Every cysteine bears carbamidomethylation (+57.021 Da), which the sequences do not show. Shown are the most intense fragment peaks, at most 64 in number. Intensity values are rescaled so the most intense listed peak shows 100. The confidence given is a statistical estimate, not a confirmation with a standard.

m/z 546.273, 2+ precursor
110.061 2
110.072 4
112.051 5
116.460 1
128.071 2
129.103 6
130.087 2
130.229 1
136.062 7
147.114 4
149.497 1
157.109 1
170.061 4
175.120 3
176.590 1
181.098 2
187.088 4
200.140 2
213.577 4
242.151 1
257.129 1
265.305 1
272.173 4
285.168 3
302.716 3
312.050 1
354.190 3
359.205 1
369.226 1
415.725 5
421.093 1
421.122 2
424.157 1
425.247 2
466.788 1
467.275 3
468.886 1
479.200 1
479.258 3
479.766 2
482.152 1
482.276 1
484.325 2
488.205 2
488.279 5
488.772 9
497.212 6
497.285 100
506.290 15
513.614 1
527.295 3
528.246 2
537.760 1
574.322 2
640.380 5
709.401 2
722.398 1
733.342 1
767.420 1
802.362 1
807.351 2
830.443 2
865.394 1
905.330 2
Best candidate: RQS[+79.9663]LPASPR
Probability: 0.99
Mods: phosphorylation on S3
Theoretical neutral mass: 1090.5285 Da
Protein's organism: Homo sapiens
Fragment matches:
175.120: y1
272.173: y2
359.205: y3
527.295: y5
640.380: y6
285.168: b2
733.342: b6
157.109: y1-H2O
709.401: y7-H3PO4
354.190: b3-H3PO4
467.275: b4-H3PO4
722.398: b7-H3PO4
802.362: b7-H2O
497.285: parent-H3PO4²⁺
537.760: parent-NH3²⁺

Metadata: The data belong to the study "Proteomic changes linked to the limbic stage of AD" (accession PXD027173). The sample was prepared from Homo sapiens. Recorded for this sample: material: brain tissue, perirhinal cortex; clinical group: Alzheimer's disease (Braak stage III-IV); extract: Fe(III)-IMAC phosphopeptide enrichment. Digestion enzyme: trypsin. The instrument was Q Exactive HF, and the fragmentation method was HCD.